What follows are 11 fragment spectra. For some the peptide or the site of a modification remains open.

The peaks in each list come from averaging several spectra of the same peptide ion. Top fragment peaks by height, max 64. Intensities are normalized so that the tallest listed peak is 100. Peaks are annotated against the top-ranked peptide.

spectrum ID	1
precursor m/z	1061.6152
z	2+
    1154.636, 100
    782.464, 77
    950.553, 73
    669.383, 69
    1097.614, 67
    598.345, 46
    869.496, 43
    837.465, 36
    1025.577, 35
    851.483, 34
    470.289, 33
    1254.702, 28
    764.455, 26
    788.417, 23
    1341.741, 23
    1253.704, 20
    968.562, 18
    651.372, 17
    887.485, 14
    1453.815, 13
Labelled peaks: 470.289 (b(5)+), 598.345 (b(6)+), 651.372 (b(7)-H2O+), 669.383 (b(7)+), 764.455 (b(8)-H2O+), 782.464 (b(8)+), 788.417 (y(8)+), 851.483 (b(9)-H2O+), 869.496 (b(9)+), 887.485 (y(9)+), 950.553 (b(10)-H2O+), 968.562 (b(10)+), 1025.577 (b(11)+), 1097.614 (y(11)+), 1154.636 (y(12)+), 1253.704 (y(13)+), 1254.702 (y(13)+ isotope), 1453.815 (y(15)+)
Proposed sequence: TLAALQALSVGPLVDAATAALR
How sure: fairly high
Also possible: n/a

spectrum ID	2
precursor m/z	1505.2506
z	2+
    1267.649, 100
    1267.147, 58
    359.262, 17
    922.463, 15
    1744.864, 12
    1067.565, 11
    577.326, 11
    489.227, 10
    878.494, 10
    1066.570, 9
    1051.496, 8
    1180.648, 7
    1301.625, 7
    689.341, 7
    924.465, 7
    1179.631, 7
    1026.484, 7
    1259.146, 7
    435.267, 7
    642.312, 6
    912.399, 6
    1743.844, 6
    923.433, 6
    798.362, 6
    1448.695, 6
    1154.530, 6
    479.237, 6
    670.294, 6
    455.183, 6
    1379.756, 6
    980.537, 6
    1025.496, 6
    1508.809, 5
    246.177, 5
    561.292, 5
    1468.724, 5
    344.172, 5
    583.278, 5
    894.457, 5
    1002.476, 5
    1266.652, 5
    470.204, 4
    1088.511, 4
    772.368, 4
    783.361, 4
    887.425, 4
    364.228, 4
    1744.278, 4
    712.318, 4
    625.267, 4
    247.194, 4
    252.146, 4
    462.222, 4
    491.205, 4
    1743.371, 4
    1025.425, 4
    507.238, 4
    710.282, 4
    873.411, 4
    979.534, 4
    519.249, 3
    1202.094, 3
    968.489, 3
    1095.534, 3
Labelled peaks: 577.326 (y(5)+), 689.341 (b(7)+), 772.368 (b(8)-H2O+), 1002.476 (y(8)+), 1301.625 (y(11)+), 1448.695 (b(14)+)
Proposed sequence: TLSSTAQTTIEIDSLFEGIDFYSTITR
How sure: low
Also possible: n/a

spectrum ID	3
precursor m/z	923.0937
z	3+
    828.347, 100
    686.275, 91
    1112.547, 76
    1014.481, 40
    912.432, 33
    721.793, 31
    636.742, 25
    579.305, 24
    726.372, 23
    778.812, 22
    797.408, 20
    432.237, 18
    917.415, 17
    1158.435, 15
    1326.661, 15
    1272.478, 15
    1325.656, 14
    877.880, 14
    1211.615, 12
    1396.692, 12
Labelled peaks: 432.237 (y(4)+), 579.305 (y(5)+), 726.372 (y(6)+), 797.408 (y(7)+), 912.432 (y(8)+), 1112.547 (y(10)+), 1158.435 (b(19)+), 1211.615 (y(11)+), 1272.478 (b(20)+), 1325.656 (y(12)+), 1326.661 (y(12)+ isotope), 1396.692 (y(13)+)
Proposed sequence: SGGGGGGGGGGGGGGSGGANVANVVTDAFFN[Deamidated]GIK
How sure: fairly high
Also possible: n/a

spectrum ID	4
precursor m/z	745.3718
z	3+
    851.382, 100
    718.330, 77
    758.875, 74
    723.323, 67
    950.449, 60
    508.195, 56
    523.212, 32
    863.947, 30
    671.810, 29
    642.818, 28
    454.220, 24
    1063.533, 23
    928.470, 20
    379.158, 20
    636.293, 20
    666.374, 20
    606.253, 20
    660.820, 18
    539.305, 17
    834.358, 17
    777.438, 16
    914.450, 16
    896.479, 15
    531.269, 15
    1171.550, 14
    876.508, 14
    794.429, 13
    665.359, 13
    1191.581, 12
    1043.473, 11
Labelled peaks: 379.158 (b(3)+), 454.220 (internal PVEQ), 508.195 (b(4)+), 523.212 (y(4)+), 636.293 (y(5)+), 660.820 (y(11)++), 666.374 (internal PVEQLV), 718.330 (b(6)+), 723.323 (y(6)+), 758.875 (y(13)++), 834.358 (y(7)-NH3+), 851.382 (y(7)+), 863.947 (y(15)++), 914.450 (b(8)+), 928.470 (y(16)++), 950.449 (y(8)+), 1063.533 (y(9)+), 1171.550 (b(10)+), 1191.581 (y(10)+)
Proposed sequence: SYQEPIPVEQLVQSLC[Carbamidomethyl]DTK
How sure: high
Also possible: n/a

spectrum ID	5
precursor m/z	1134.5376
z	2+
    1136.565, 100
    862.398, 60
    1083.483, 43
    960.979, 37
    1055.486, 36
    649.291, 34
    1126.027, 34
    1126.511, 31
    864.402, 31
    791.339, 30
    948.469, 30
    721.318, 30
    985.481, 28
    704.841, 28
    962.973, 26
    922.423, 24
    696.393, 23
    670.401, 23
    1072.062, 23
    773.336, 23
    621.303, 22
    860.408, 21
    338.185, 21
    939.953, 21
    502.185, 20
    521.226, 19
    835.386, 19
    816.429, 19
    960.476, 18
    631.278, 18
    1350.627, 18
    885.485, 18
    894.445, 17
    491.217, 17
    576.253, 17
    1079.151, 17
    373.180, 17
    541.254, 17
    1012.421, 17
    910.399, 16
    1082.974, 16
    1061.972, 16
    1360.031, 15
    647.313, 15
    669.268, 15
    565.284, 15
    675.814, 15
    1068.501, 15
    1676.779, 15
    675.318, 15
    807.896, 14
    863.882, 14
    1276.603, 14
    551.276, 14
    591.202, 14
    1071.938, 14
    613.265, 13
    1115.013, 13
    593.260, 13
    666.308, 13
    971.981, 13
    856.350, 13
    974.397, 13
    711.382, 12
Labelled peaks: 338.185 (y(2)+), 521.226 (b(6)+), 621.303 (y(5)+), 631.278 (b(8)-H2O+), 649.291 (b(8)+), 666.308 (y(12)-H2O++), 675.318 (y(12)++), 675.814 (y(12)++ isotope), 773.336 (b(10)-H2O+), 791.339 (b(10)+), 862.398 (b(11)+), 1055.486 (y(22)++), 1068.501 (y(9)+), 1126.027 (precursor-NH3++), 1126.511 (precursor-NH3++ isotope), 1676.779 (y(17)+)
Proposed sequence: SAFSGAAGAAAGPPSFSVNPADYR
How sure: fairly high
Also possible: n/a

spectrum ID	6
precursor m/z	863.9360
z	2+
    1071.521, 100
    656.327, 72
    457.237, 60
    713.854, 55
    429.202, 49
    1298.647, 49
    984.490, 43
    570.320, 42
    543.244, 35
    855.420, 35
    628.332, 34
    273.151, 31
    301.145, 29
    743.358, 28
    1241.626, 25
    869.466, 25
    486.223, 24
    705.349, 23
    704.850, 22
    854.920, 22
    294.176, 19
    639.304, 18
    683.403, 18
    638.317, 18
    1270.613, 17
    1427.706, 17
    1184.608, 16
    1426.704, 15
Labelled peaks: 273.151 (a(4)+), 294.176 (y(2)+), 301.145 (b(4)+), 429.202 (b(5)+), 457.237 (y(3)+), 486.223 (b(6)+), 543.244 (b(7)+), 570.320 (y(4)+), 628.332 (a(8)+), 638.317 (b(8)-H2O+), 639.304 (b(8)-NH3+), 656.327 (b(8)+), 683.403 (y(5)+), 704.850 (y(13)-H2O++), 705.349 (y(13)-NH3++), 713.854 (y(13)++), 743.358 (b(9)+), 854.920 (precursor-H2O++), 855.420 (precursor-NH3++), 869.466 (y(7)+), 984.490 (y(8)+), 1071.521 (y(9)+), 1184.608 (y(10)+), 1241.626 (y(11)+), 1270.613 (b(14)+), 1298.647 (y(12)+), 1426.704 (y(13)+), 1427.706 (y(13)+ isotope)
Proposed sequence: SGGVQGGISN[Deamidated]GEIIYFK
How sure: high
Also possible: n/a

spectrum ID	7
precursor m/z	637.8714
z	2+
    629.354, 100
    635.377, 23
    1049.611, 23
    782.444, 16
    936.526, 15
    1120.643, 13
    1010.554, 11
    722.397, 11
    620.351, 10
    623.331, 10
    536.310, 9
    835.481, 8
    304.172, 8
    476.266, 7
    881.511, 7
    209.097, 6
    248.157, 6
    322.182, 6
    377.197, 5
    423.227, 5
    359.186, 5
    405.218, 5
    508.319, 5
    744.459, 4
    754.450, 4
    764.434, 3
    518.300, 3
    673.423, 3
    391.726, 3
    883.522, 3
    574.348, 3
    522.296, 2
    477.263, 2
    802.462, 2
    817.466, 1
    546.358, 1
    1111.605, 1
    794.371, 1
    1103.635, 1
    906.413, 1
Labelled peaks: 248.157 (y(2)+), 359.186 (y(3)-H2O+), 377.197 (y(3)+), 476.266 (y(4)+), 477.263 (y(4)+ isotope), 623.331 (y(5)+), 629.354 (precursor-NH3++), 722.397 (y(6)+), 817.466 (y(7)-H2O+), 835.481 (y(7)+), 936.526 (y(8)+), 1049.611 (y(9)+)
Proposed sequence: QPLTLVFVETK
How sure: high
Also possible: n/a

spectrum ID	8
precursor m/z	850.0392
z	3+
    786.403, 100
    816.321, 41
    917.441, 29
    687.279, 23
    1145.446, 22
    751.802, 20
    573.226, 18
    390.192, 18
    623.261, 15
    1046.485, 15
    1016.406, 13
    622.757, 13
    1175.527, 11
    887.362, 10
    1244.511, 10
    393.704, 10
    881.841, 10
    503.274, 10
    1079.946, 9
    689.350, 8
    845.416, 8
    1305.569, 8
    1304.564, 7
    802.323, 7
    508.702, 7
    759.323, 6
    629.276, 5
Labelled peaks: 390.192 (y(3)+), 393.704 (y(6)++), 503.274 (y(4)+), 508.702 (b(8)++), 573.226 (b(9)++), 622.757 (b(10)++), 623.261 (b(10)++ isotope), 629.276 (b(5)+), 687.279 (b(11)++), 689.350 (y(5)+), 751.802 (b(12)++), 786.403 (y(6)+), 816.321 (b(13)++), 881.841 (b(14)++), 887.362 (b(7)+), 917.441 (y(7)+), 1016.406 (b(8)+), 1046.485 (y(8)+), 1079.946 (b(17)++), 1145.446 (b(9)+), 1175.527 (y(9)+), 1244.511 (b(10)+), 1304.564 (y(10)+), 1305.569 (y(10)+ isotope)
Proposed sequence: RDVEEEEEEVEEEMPWIQDK
How sure: high
Also possible: n/a

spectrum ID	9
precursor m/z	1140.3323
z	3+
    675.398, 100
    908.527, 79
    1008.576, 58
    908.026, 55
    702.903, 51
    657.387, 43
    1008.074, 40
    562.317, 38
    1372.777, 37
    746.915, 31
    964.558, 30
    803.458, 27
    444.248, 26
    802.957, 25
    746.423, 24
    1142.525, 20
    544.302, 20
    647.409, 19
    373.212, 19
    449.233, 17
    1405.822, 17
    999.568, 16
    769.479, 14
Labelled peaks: 373.212 (y(3)+), 444.248 (y(4)+), 449.233 (b(4)+), 544.302 (b(5)-H2O+), 562.317 (b(5)+), 647.409 (a(6)+), 657.387 (b(6)-H2O+), 675.398 (b(6)+), 702.903 (y(14)++), 746.423 (y(15)++), 746.915 (y(15)++ isotope), 769.479 (y(7)+), 802.957 (b(15)++), 803.458 (b(15)++ isotope), 908.026 (b(17)++), 908.527 (b(17)++ isotope), 964.558 (b(18)++), 999.568 (b(19)-NH3++), 1008.074 (b(19)++), 1008.576 (b(19)++ isotope), 1372.777 (y(27)++), 1405.822 (b(13)+)
Proposed sequence: TLAYLLPAIVHVNAQPILSPGDGPIVLVLAPTR
How sure: fairly high
Also possible: n/a

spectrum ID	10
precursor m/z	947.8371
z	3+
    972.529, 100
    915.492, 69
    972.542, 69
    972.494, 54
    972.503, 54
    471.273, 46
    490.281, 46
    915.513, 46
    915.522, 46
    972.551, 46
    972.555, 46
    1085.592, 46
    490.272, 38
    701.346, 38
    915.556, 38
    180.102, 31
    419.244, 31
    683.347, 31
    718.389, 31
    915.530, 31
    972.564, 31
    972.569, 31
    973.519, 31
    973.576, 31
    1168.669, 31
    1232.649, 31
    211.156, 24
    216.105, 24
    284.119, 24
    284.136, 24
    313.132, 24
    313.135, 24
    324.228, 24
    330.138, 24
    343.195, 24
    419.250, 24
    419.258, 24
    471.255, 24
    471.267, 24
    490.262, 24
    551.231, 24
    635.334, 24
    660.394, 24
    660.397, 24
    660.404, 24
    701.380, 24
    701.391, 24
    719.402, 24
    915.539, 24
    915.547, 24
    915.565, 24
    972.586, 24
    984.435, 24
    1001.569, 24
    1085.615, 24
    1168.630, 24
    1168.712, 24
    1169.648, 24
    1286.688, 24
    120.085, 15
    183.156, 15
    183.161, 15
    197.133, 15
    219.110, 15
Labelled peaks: 120.085 (immonium F), 216.105 (b(2)+), 324.228 (internal PII), 330.138 (b(3)+), 343.195 (internal TGLA), 419.244 (y(3)+), 471.267 (internal PIIM[Oxidation]), 490.281 (y(4)+), 635.334 (b(12)-NH3++), 660.394 (y(6)+), 683.347 (b(13)-H2O++), 701.346 (b(6)-NH3+), 718.389 (b(6)+), 719.402 (b(6)+ isotope), 915.513 (y(9)+), 972.529 (y(10)+), 1085.615 (y(11)+), 1168.669 (y(12)-CH4SO+), 1232.649 (y(12)+), 1286.688 (b(12)+)
Proposed sequence: QSNFKLPADPSTPIIM[Oxidation]IGPGTGLAPFR
How sure: fairly high
Also possible: n/a

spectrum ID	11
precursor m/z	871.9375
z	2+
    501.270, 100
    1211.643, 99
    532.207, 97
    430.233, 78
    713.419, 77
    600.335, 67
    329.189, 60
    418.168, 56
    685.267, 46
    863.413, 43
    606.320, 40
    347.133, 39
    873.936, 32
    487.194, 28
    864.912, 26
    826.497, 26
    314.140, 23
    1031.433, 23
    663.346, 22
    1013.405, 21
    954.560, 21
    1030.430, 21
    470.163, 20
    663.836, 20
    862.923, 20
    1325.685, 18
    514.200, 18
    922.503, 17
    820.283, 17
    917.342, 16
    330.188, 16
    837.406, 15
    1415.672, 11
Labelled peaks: 314.140 (internal QAN), 329.189 (y(3)+), 330.188 (y(3)+ isotope), 347.133 (b(3)+), 418.168 (b(4)+), 430.233 (y(4)+), 501.270 (y(5)+), 514.200 (b(5)-H2O+), 532.207 (b(5)+), 600.335 (y(6)+), 606.320 (y(11)++), 663.346 (y(12)++), 713.419 (y(7)+), 826.497 (y(8)+), 862.923 (precursor-H2O++), 863.413 (precursor-NH3++), 917.342 (b(8)+), 954.560 (y(9)+), 1013.405 (b(9)-NH3+), 1030.430 (b(9)+), 1031.433 (b(9)+ isotope), 1211.643 (y(11)+), 1325.685 (y(12)+)
Proposed sequence: SMQANPC[Carbamidomethyl]QILVATPGR
How sure: high
Also possible: n/a

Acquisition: Origin (species): Zea mays. Fragmentation was carried out by CID.